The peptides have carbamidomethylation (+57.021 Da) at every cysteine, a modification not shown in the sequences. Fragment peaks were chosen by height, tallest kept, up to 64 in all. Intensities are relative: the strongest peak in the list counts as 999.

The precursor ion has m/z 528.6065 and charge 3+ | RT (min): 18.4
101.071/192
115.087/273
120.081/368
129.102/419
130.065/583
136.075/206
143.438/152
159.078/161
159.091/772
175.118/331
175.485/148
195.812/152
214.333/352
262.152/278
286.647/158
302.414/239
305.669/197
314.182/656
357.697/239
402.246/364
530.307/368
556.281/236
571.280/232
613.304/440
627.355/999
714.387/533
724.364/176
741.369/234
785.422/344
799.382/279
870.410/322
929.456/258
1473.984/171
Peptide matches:
- RPSSQGWASPQVAGR (99%)
Modifications: none; Monoisotopic mass: 1582.7964 Da; Share of listed intensity explained: 58%; Backbone bonds with an ion: 8 of 14; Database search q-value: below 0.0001; Taxon: Homo sapiens; Order not shown by the fragments: R1-Q5, V12-G14
Peak identities: Q immonium (101.071); W immonium (159.091); y1 (175.118); y6-NH3++ (305.669); y6++ (314.182); y7++ (357.697); y4 (402.246); y5 (530.307); b5 (556.281); b6 (613.304); y6 (627.355); y7 (714.387); y8 (785.422); b7 (799.382); b8 (870.410)

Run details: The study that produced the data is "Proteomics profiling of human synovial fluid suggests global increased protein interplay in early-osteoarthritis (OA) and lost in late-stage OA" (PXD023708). The sample material stems from Homo sapiens. Sample conditions: material: synovial fluid; clinical group: knee osteoarthritis. Digestion protease: trypsin. Fragment spectra were generated by HCD and measured on Q Exactive HF-X.